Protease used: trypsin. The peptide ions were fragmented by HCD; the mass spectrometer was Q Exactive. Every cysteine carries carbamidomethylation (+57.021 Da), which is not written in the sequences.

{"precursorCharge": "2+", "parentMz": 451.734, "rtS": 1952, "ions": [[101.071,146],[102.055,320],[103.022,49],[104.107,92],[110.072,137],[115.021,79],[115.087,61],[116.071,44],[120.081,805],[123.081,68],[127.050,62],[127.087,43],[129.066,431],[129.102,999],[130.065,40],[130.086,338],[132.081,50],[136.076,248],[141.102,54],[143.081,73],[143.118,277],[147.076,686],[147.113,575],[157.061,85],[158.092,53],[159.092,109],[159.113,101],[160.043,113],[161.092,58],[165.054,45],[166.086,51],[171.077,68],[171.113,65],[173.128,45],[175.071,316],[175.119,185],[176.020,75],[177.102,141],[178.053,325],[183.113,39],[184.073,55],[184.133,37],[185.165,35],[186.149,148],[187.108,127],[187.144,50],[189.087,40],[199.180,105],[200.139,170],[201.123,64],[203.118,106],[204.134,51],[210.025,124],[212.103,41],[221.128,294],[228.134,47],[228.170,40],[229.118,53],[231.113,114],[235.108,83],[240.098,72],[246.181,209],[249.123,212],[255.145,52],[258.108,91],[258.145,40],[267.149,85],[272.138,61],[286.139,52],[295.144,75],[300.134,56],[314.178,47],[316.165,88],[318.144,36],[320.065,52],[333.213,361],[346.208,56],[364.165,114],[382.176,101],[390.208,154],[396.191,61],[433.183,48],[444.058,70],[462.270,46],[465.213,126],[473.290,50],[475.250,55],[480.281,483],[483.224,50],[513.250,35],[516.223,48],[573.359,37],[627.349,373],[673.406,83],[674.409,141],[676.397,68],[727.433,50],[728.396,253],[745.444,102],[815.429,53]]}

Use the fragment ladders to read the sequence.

The precursor appears at m/z 451.734 with charge 2+; its neutral mass is 901.453 Da.

y series, reading in from the C-terminus, initial value water plus a proton (19.018):
y1 147.113: +128.095 = K
y2 246.181: +99.068 = V
y3 333.213: +87.032 = S
y4 480.281: +147.068 = F
y5 627.349: +147.068 = F
y6 728.396: +101.047 = T
y7 815.429: +87.033 = S
Delta (MH+ - last y): 87.03 = S

The matched peptide reads SSTFFSVK and has a calculated mass of 901.455 Da.

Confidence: high
Explained peaks:
120.081 F immonium
129.102 y1-18
130.086 y1-17
147.076 a2
147.113 y1
157.061 b2-18
175.071 b2
228.170 y2-18
246.181 y2
258.108 b3-18
314.178 y5^2
333.213 y3
364.165 internal FFS-18
382.176 internal FFS
396.191 internal TFF
462.270 y4-18
480.281 y4
483.224 internal STFF
627.349 y5
728.396 y6
815.429 y7